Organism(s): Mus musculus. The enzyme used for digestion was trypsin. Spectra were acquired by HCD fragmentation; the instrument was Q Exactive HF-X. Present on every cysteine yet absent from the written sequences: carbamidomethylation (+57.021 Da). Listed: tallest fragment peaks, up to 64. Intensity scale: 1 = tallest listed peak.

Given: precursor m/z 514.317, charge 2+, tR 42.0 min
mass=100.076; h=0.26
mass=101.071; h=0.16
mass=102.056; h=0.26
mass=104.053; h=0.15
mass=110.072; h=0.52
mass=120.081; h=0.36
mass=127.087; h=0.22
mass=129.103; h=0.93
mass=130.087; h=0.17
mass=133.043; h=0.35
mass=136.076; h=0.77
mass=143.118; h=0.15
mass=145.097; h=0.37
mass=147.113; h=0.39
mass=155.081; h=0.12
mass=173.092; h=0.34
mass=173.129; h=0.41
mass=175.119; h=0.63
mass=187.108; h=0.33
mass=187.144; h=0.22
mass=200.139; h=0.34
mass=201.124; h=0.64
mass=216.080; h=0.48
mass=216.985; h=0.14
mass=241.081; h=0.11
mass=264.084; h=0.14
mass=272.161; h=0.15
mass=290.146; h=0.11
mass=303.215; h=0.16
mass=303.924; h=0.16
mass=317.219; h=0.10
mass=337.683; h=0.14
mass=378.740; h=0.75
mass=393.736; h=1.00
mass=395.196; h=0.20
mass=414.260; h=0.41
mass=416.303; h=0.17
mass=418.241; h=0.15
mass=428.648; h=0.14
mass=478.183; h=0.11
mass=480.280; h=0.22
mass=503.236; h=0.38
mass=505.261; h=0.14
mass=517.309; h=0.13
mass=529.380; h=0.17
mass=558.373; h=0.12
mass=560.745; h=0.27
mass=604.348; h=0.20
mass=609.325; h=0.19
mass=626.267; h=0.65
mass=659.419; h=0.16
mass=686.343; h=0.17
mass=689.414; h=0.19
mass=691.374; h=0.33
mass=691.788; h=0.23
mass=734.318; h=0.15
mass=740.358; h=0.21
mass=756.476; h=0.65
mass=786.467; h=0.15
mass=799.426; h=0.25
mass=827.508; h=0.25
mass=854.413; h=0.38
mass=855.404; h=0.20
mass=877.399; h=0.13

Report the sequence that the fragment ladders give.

The precursor sits at m/z 514.317 with charge 2+, so the neutral mass is 1026.619 Da.

y fragments, read from the C-terminus, starting with one water and one proton (19.018):
y1 175.119: +156.101 = R
y2 303.215: +128.096 = K
y3 416.303: +113.088 = L/I
y5 558.373: +142.070 = maybe A + A
y6 659.419: +101.046 = T
y7 756.476: +97.057 = P
y8 827.508: +71.032 = A
Taking the last y ion from MH+ leaves 200.12 = possibly L/I + S, or T + V

b ladder (N-terminus first), start = proton (1.007):
b2 201.124: +200.117 = possibly L/I + S, or T + V
b3 272.161: +71.037 = A

What the steps support is <gap 200.117>APT<gap 142.070>LKR; they leave the rest open. Leu and Ile weigh the same, so both are written L.

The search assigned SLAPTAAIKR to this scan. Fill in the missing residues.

- SL: calculated 200.116, observed 200.117
- AA: calculated 142.074, observed 142.070
Peptide mass: 1026.619 Da (calculated).

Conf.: 99%
Peak identities: y1 at 175.119, y2 at 303.215, y3 at 416.303, y5 at 558.373, y6 at 659.419, y7 at 756.476, y7++ at 378.740, y8 at 827.508, y8++ at 414.260, b2 at 201.124, b3 at 272.161, a2 at 173.129
Probably mixed in: ATNMEYAVK, 2+, precursor 513.75. Ions: y1 at 147.113, b2 at 173.092, y3 at 317.219, y4 at 480.280, y5 at 609.325, y7 at 854.413